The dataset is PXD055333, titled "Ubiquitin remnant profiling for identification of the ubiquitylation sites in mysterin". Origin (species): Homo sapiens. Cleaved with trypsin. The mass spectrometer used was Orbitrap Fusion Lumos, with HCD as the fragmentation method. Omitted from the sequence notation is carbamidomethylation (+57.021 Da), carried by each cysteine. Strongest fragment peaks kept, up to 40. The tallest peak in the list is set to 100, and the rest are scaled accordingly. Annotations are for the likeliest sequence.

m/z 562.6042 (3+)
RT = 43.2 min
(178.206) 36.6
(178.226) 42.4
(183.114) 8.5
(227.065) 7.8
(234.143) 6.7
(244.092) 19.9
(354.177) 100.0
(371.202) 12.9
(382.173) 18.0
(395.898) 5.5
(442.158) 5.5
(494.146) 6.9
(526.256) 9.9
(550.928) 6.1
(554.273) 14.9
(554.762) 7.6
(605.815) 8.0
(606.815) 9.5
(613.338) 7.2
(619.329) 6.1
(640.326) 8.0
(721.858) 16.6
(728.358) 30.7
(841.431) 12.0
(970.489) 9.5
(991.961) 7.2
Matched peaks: 234.143: y2, 371.202: y3, 613.338: y5, 728.358: y6, 841.431: y7, 970.489: y8, 606.815: y9^2+, 721.858: y11^2+, 244.092: b2, 354.177: y3-17, 227.065: b2-17
Assignment: DQTEK(+114.04)EIDEIHSK (confident, 99%)
Modifications: a diglycine remnant of ubiquitin on K5
Molecular formula: C69H112N20O29
Matched intensity: 55%
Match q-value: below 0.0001
Protein: E3 ubiquitin-protein ligase RAD18 (RAD18, Q9NS91)
Protein positions: 329-341
Species: Homo sapiens
Observed mass: 1684.791 Da
Stretches of unproven order: D1-Q2, T3-E4, E9-I10, S12-K13